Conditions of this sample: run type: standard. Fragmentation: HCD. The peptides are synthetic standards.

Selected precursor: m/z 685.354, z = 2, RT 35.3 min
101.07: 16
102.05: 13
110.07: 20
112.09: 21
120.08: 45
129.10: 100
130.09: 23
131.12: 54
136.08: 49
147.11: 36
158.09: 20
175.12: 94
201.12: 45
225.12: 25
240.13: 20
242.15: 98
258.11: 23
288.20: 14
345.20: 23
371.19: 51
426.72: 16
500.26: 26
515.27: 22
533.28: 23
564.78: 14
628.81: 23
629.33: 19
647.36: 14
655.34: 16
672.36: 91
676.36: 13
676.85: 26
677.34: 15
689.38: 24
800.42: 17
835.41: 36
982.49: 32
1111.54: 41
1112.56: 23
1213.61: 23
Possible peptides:
#1 LQEFYRPFNR - confident, 99%
Modified residues: none
Elemental formula: C64H92N18O16
Matched intensity: 65%
Annotated peaks:
b2 242.15
y1 175.12
y5-NH3 672.36
b3 371.19
imm. Y 136.08
imm. F 120.08
y8-NH3 1111.54
y6-NH3 835.41
y7-NH3 982.49
y7(2+) 500.26
prec-NH3(2+) 676.85
b2-NH3 225.12
y5 689.38
y5(2+) 345.20
y9(2+) 628.81
y4 533.28
int. QE 258.11
y4-H2O 515.27
imm. R-NH3 112.09
y1-NH3 158.09
y6(2+) 426.72
imm. Q 101.07
y8(2+) 564.78
imm. E 102.05